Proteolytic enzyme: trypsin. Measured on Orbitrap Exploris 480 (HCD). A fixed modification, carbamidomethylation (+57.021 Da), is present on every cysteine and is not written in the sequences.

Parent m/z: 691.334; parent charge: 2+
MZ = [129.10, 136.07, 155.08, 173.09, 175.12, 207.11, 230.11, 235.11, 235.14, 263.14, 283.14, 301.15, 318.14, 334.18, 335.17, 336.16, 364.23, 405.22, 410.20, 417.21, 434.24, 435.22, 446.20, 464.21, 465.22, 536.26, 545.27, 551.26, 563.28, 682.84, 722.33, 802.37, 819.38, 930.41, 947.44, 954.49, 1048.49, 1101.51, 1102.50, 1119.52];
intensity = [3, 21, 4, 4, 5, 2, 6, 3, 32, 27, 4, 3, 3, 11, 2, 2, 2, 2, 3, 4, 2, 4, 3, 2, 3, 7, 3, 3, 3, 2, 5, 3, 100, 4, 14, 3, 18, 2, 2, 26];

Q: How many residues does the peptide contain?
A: The peptide is 12 residues long.

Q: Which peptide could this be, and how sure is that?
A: VYATQPGEMMVR
Match probability: 99%

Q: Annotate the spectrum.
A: {"immonium Y": 136.07, "int(PG)": 155.08, "int(AT)": 173.09, "y1": 175.12, "int(YA-CO)": 207.11, "int(TQ)": 230.11, "int(YA)": 235.11, "a2": 235.14, "b2": 263.14, "int(QPG)": 283.14, "int(ATQ)": 301.15, "int(YAT-H2O)": 318.14, "b3": 334.18, "int(YAT)": 336.16, "y3": 405.22, "y7 2+": 410.20, "b4-H2O": 417.21, "b4": 435.22, "int(YATQ)": 464.21, "y8-H2O 2+": 465.22, "y4": 536.26, "b5-H2O": 545.27, "y10-H2O 2+": 551.26, "b5": 563.28, "y6": 722.33, "y7": 819.38, "y8-NH3": 930.41, "y8": 947.44, "y9": 1048.49, "y10-H2O": 1101.51, "y10-NH3": 1102.50, "y10": 1119.52}

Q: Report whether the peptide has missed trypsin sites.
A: Count: 0.